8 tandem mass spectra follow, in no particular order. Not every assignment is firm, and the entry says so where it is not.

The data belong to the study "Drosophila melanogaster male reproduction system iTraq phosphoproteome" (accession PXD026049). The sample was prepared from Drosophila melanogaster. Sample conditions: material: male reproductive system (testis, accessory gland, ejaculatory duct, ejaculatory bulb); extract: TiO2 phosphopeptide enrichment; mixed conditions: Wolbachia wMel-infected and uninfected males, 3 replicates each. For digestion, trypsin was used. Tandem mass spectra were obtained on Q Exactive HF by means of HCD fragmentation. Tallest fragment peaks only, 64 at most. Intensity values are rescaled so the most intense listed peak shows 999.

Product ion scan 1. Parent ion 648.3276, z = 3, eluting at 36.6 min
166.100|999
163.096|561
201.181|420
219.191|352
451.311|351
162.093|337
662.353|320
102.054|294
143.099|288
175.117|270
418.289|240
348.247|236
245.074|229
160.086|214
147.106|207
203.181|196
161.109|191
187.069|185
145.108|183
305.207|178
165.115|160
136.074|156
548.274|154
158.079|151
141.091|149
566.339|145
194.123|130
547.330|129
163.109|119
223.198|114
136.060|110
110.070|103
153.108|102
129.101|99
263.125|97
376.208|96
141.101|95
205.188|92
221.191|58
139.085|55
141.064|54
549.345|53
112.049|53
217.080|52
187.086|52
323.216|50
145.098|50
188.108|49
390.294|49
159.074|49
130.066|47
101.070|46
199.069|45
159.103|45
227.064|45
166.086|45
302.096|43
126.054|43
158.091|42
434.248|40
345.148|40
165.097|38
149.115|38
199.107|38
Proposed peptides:
#1 [+304.2054]-IEDVGEDEDADK[+304.2054] (fairly confident, 90%)
Error: -1.0 ppm
Protein's organism: Drosophila melanogaster
Precursor neutral mass: 1941.961 Da
Matched peaks:
y1 451.311
b3 662.353
imm. E 102.054
b1 418.289
tag ion 305.207
y2 566.339
b2 547.330
a1 390.294

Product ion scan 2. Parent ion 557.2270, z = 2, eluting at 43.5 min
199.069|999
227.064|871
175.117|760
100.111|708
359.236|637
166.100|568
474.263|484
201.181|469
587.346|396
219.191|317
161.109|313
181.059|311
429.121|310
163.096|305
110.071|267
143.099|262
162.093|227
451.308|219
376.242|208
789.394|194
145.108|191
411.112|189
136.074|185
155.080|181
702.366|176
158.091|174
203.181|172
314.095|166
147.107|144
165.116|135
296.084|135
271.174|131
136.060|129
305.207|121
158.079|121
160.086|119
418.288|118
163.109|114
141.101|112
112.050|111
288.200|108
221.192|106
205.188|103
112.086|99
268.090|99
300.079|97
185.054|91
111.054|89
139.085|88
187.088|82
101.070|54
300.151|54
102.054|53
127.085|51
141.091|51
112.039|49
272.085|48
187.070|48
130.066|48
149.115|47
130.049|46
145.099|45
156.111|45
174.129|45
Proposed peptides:
#1 [+42.0106]-S[+79.9663]DSDLDALR (fairly confident, 90%)
#2 [+42.0106]-SDS[+79.9663]DLDALR (doubtful, 10%)
Error: +0.7 ppm
Protein's organism: Drosophila melanogaster
Precursor neutral mass: 1112.439 Da
Matched peaks, taking the likeliest candidate:
b2-H3PO4 227.064
y1 175.117
y3 359.236
y4 474.263
y5 587.346
b4-H3PO4 429.121
y7 789.394
y6 702.366
y1-NH3 158.091
b3-H3PO4 314.095
y2-NH3 271.174
y2 288.200
imm. R-NH3 112.086
LDA internal 300.151

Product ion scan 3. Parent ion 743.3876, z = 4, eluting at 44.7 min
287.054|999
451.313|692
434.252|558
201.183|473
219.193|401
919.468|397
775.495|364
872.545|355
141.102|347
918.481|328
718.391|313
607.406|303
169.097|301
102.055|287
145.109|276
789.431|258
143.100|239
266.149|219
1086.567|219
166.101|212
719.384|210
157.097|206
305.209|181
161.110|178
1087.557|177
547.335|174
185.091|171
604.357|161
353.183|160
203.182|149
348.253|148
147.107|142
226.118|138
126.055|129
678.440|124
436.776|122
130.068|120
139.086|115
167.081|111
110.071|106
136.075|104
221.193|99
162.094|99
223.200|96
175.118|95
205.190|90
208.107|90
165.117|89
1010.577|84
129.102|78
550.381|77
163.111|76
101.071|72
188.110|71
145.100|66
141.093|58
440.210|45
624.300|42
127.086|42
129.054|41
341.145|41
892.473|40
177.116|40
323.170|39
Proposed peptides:
#1 [+304.2054]-ELGNAEPAPSVSSTTVSS[+79.9663]PPAGVK[+304.2054] (doubtful, 25%)
#2 [+304.2054]-ELGNAEPAPS[+79.9663]VSSTTVSSPPAGVK[+304.2054] (doubtful, 15%)
#3 [+304.2054]-ELGNAEPAPSVS[+79.9663]STTVSSPPAGVK[+304.2054] (doubtful, 15%)
#4 [+304.2054]-ELGNAEPAPSVSS[+79.9663]TTVSSPPAGVK[+304.2054] (doubtful, 15%)
Precursor neutral mass: 2969.521 Da
Matched peaks, taking the likeliest candidate:
y1 451.313
b1 434.252
y5 775.495
y6 872.545
b6 918.481
b4 718.391
y3 607.406
imm. E 102.055
b5 789.431
PAP internal 266.149
b8 1086.567
tag ion 305.209
b2 547.335
b3 604.357
PAG internal 226.118
y4 678.440
y6++ 436.776
y2 550.381
PPAG internal 323.170

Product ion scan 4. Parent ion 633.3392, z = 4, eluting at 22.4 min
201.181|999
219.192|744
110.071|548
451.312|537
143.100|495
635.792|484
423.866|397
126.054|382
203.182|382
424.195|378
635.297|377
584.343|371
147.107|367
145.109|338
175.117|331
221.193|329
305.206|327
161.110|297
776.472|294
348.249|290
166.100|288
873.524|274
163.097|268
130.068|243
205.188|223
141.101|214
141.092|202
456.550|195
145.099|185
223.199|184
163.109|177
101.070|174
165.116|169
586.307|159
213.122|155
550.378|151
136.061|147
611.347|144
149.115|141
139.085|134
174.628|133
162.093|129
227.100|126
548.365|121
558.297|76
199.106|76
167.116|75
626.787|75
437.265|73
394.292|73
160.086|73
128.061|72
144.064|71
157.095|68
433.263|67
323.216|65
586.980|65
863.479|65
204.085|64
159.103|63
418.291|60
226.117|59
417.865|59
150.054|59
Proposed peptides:
#1 [+304.2054]-RRNS[+79.9663]NEQPPPPPPEVK[+304.2054] (fairly confident, 90%)
Error: -1.5 ppm
Protein's organism: Drosophila melanogaster
Precursor neutral mass: 2529.328 Da
Matched peaks:
y1 451.312
b7+++ 423.866
b7++ 635.297
tag ion 305.206
y4 776.472
y5 873.524
imm. Q 101.070
b7-H3PO4++ 586.307
y2 550.378
b7-NH3++ 626.787
y5++ 437.265

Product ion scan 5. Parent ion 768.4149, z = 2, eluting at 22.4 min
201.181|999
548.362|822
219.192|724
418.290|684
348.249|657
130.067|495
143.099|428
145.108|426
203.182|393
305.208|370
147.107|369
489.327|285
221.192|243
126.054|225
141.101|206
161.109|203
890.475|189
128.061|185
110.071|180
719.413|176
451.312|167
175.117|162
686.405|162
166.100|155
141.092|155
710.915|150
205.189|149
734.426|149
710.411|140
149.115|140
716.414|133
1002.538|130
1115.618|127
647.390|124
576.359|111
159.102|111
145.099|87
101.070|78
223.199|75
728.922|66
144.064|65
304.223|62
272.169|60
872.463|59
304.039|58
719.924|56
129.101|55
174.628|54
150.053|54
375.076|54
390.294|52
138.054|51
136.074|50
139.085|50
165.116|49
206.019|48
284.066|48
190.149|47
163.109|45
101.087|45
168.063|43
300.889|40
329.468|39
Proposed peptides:
#1 [+304.2054]-LASASSS[+79.9663]PK[+304.2054] (fairly confident, 90%)
#2 [+304.2054]-LASASS[+79.9663]SPK[+304.2054] (doubtful, 10%)
Error: -4.2 ppm
Protein's organism: Drosophila melanogaster
Precursor neutral mass: 1534.815 Da
Matched peaks, taking the likeliest candidate:
y2 548.362
b1 418.290
tag ion 305.208
b2 489.327
b7-H3PO4 890.475
precursor-H3PO4++ 719.413
y1 451.312
b5 734.426
b5-H2O 716.414
b4 647.390
b3 576.359
a1 390.294

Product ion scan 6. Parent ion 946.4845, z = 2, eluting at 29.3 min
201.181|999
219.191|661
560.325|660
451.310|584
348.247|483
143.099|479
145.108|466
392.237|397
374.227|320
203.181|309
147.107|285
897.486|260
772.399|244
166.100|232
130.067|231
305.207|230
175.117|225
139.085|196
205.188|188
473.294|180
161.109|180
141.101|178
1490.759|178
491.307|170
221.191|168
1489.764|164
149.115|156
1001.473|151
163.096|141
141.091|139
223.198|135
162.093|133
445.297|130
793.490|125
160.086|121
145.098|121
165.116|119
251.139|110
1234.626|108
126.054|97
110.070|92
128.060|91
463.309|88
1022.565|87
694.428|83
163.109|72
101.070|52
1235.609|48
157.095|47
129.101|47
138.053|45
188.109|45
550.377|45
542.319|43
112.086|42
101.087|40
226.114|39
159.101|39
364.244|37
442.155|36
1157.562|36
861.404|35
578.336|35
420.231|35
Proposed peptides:
#1 [+304.2054]-SVS[+79.9663]PDGGDVGSVK[+304.2054] (confident, 99%)
Error: -0.3 ppm
Protein's organism: Drosophila melanogaster
Precursor neutral mass: 1890.954 Da
Matched peaks:
b3-H3PO4 560.325
y1 451.310
b1 392.237
precursor-H3PO4++ 897.486
b5-H3PO4 772.399
tag ion 305.207
b2-H2O 473.294
b2 491.307
b8-H3PO4 1001.473
y5 793.490
y10 1234.626
a2 463.309
y8 1022.565
y4 694.428
y2 550.377
a1 364.244
b10-H3PO4 1157.562

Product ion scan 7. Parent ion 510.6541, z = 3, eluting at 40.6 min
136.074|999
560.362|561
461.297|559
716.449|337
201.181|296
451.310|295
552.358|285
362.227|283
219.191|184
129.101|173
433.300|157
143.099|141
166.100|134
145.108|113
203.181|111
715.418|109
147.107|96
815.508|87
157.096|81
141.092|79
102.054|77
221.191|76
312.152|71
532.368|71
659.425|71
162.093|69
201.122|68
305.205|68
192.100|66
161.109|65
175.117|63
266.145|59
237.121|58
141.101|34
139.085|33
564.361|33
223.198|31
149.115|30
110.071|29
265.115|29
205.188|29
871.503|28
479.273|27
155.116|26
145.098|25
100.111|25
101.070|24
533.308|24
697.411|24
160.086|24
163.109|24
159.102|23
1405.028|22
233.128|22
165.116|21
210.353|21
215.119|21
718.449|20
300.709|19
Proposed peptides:
#1 [+304.2054]-GVVVGVYTK[+304.2054] (confident, 99%)
Error: -2.2 ppm
Protein's organism: Drosophila melanogaster
Precursor neutral mass: 1528.940 Da
Matched peaks:
imm. Y 136.074
b3 560.362
b2 461.297
b5 716.449
y1 451.310
y2 552.358
b1 362.227
VG-CO internal 129.101
a2 433.300
y3 715.418
b6 815.508
VG internal 157.096
a3 532.368
b4 659.425
tag ion 305.205
YT-CO internal 237.121
YT internal 265.115
y5 871.503
y3-H2O 697.411

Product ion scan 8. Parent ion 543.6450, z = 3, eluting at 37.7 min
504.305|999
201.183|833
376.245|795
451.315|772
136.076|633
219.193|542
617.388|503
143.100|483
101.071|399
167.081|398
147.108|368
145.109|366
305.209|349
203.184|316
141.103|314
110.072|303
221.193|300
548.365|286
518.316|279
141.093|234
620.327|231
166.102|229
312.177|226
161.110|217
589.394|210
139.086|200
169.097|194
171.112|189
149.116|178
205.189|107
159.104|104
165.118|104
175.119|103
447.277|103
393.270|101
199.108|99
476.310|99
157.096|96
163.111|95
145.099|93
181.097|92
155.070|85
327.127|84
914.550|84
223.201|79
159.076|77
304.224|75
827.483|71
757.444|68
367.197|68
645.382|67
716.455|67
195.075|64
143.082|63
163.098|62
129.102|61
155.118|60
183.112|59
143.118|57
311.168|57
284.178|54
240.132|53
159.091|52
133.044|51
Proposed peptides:
#1 [+304.2054]-AQLPTVS[+79.9663]PK[+304.2054] (fairly confident, 85%)
#2 [+304.2054]-AQLPT[+79.9663]VSPK[+304.2054] (doubtful, 15%)
Error: -1.7 ppm
Protein's organism: Drosophila melanogaster
Precursor neutral mass: 1627.913 Da
Matched peaks, taking the likeliest candidate:
b2 504.305
b1 376.245
y1 451.315
b3 617.388
imm. Q 101.071
tag ion 305.209
y2 548.365
a3 589.394
a2 476.310
b6 914.550
y4-H3PO4 716.455